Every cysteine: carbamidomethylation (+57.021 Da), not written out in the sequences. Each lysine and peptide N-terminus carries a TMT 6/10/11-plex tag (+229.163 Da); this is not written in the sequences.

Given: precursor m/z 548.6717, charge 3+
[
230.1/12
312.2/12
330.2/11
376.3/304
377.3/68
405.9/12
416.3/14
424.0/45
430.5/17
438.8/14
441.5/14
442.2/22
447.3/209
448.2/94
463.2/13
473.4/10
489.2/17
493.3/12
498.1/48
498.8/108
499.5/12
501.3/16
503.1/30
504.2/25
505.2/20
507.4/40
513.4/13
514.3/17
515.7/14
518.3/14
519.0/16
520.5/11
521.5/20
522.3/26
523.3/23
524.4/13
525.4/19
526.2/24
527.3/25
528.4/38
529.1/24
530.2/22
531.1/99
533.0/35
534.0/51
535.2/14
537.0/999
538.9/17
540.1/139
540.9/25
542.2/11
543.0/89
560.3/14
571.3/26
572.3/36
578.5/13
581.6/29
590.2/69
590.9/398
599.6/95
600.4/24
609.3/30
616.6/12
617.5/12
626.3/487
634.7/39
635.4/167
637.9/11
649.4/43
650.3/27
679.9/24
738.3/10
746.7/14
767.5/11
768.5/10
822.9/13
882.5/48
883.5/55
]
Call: EVLPVDITTAK
Confidence in the match: 99%
PTMs: only the fixed ones
Chemical formula: C69[13C]8H132N14[15N]2O22
Monoisotopic mass: 1642.9911 Da
Error: +1.3 ppm
Matched intensity: 45%
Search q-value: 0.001
Residues whose order the peaks leave open: E1-L3, P4-D6
Ions assigned:
- y8^2+, 537.0
- y1, 376.3
- y2, 447.3
- b8-H2O^2+, 540.1
- b7^2+, 498.8
- b9^2+, 599.6
- precursor-H2O^3+, 543.0
- y1 isotope, 377.3
- b6, 882.5
- y4, 649.4
- b3, 571.3

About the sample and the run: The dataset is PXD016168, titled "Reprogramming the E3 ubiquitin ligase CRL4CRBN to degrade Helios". The biological material was derived from Homo sapiens. Recorded for this sample: run type: fraction series; strain: Jurkat; material: cells; health: T-cell acute lymphoblastic leukemia cell line; time: 4 hours; tmt channels: vehicle (DMSO) x3, ALV1 1 µM, ALV2 1 µM; fraction: 1. enzyme=trypsin. Data were collected with CID fragmentation on Orbitrap Fusion Lumos. Fragment masses are of low resolution, good to about 0.5 m/z.